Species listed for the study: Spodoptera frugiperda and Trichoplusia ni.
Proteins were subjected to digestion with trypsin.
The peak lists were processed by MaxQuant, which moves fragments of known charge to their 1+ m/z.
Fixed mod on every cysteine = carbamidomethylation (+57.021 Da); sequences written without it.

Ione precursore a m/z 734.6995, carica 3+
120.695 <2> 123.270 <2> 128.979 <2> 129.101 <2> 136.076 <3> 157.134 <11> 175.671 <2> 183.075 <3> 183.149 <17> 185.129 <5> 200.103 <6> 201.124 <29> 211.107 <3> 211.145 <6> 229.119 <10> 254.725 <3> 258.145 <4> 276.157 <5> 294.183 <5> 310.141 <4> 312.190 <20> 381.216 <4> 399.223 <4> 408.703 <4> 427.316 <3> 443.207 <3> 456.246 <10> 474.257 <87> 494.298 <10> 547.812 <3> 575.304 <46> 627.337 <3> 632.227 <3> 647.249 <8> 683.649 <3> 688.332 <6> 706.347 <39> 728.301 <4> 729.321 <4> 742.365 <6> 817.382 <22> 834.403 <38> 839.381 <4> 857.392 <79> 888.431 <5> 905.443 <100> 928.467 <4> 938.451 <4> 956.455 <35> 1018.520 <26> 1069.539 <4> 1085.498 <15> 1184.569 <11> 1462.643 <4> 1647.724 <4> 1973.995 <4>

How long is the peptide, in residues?
Peptide length = 20 residues.

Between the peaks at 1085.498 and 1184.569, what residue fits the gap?
With a residue mass of 99.068, valine (V) matches the gap of 99.071.

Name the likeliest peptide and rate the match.
1. EVPITSIDDDVIAQMTPTEK (near certain, 99%)

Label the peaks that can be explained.
m/z 129.101: y1-H2O
m/z 157.134: internal IA-CO
m/z 183.149: internal PI-CO
m/z 185.129: internal IA
m/z 200.103: internal AQ
m/z 201.124: a2
m/z 211.107: b2-H2O
m/z 211.145: internal PI
m/z 229.119: b2
m/z 258.145: y2-H2O
m/z 276.157: y2
m/z 294.183: internal PIT-H2O
m/z 312.190: internal PIT
m/z 399.223: internal PITS
m/z 408.703: y7-H2O++
m/z 456.246: y4-H2O
m/z 474.257: y4
m/z 575.304: y5
m/z 627.337: b6
m/z 688.332: y6-H2O
m/z 706.347: y6
m/z 817.382: y7-NH3
m/z 834.403: y7
m/z 905.443: y8
m/z 1018.520: y9
m/z 1085.498: b10
m/z 1184.569: b11
m/z 1973.995: y18

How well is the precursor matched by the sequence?
Theoretical m/z 734.6997; mass error -0.3 ppm.

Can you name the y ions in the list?
y2, y4, y5, y6, y7, y8, y9 and y18.

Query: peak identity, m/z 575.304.
What appears at m/z 575.304 is y5, namely the last 5 residues (TPTEK), charge 1+.